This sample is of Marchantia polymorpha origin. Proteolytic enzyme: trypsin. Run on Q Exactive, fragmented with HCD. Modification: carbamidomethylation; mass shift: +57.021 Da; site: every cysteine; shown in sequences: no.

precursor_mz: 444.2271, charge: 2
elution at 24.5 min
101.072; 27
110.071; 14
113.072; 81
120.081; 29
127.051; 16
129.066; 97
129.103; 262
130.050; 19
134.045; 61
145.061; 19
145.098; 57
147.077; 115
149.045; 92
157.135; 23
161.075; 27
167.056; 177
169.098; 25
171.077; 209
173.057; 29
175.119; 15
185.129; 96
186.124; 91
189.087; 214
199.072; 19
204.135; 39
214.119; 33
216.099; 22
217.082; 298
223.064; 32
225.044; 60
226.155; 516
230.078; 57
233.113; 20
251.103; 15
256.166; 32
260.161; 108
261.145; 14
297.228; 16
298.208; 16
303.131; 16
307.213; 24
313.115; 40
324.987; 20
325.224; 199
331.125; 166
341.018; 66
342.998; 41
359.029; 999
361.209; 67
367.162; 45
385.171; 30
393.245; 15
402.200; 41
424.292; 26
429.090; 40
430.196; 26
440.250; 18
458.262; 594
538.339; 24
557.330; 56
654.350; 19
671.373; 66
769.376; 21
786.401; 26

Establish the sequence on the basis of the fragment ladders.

Precursor: m/z 444.2271; charge: 2+; neutral mass: 886.440 Da.

y series, read from the C-terminus, beginning at water plus a proton (19.018):
y1 134.045: +115.027 = D
y2 233.113: +99.068 = V
y3 361.209: +128.096 = K
y4 458.262: +97.053 = P
y5 557.330: +99.068 = V
y6 671.373: +114.043 = N
y7 786.401: +115.028 = D
From the final y ion to the full peptide (MH+): 101.05 = T

b series, read from the N-terminus, beginning at a proton (1.007):
b2 217.082: +216.075 = possibly D + T, or E + S
b3 331.125: +114.043 = N
b4 430.196: +99.071 = V

Peptide matched to the spectrum: TDNVPKVD, computed mass 886.440 Da.

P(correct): 0.99
Fragment ions: y(1) 134.045, a(2) 189.087, b(2)-H2O 199.072, b(2) 217.082, y(2) 233.113, a(3) 303.131, b(3)-H2O 313.115, int. VPK 325.224, b(3) 331.125, y(3) 361.209, a(4) 402.200, int. VPKV 424.292, b(4) 430.196, y(4)-H2O 440.250, y(4) 458.262, y(5) 557.330, y(6)-NH3 654.350, y(6) 671.373, y(7)-NH3 769.376, y(7) 786.401